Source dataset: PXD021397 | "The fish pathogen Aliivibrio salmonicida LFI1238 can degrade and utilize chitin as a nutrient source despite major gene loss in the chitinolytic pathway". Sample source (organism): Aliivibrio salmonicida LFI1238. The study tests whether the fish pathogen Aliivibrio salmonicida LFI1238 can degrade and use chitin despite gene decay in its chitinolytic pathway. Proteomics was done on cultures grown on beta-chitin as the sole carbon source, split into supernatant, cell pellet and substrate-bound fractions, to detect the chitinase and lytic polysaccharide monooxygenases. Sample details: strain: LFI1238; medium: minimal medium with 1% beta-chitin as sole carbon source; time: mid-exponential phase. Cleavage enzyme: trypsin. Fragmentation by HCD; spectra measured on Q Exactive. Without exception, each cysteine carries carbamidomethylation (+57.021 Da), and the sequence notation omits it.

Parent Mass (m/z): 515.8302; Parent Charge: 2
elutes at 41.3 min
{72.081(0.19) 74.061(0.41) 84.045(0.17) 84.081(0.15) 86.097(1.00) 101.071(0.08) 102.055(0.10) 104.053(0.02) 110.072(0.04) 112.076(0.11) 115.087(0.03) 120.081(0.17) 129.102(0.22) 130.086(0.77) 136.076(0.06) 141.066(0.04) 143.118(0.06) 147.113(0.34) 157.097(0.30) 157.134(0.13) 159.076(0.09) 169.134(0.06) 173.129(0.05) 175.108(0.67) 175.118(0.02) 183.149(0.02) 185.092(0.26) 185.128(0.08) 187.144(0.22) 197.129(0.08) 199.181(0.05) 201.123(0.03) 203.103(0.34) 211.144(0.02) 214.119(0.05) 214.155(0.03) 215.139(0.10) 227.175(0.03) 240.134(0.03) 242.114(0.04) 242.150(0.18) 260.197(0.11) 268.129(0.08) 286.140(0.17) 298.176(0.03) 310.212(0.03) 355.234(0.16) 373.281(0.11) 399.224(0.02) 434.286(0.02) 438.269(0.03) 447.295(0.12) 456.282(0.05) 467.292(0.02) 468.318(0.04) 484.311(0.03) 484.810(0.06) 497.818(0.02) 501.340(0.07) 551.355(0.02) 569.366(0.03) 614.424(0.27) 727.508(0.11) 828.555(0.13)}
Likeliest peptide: TTTILQLLK - very strong, 99%
Modified residues: none; Precursor mass error: +2.4 ppm; Share of listed intensity explained: 74%; Bond coverage: 7 of 8; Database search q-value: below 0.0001; Protein match: Cobalamin synthesis protein (VSAL_II0670, B6ERU0); Taxon: Aliivibrio salmonicida; Residues whose order the peaks leave open: none
Peak labels:
86.097 → Imm-L/I
130.086 → y_1-NH3
175.108 → a_2
74.061 → a_1
203.103 → b_2
147.113 → y_1
614.424 → y_5
185.092 → b_2-H2O
187.144 → int. TI-CO
129.102 → y_1-H2O
242.150 → int. LQ
84.045 → Imm-Q-NH3
286.140 → b_3-H2O
355.234 → int. ILQ
84.081 → Imm-K-NH3
828.555 → y_7
373.281 → y_3
727.508 → y_6
260.197 → y_2
215.139 → int. TI
101.071 → Imm-Q
197.129 → int. TI-H2O
501.340 → y_4
199.181 → int. IL-CO
456.282 → int. TILQ
468.318 → int. ILQL
227.175 → int. IL
484.311 → y_4-NH3
214.155 → int. LQ-CO
399.224 → b_4-H2O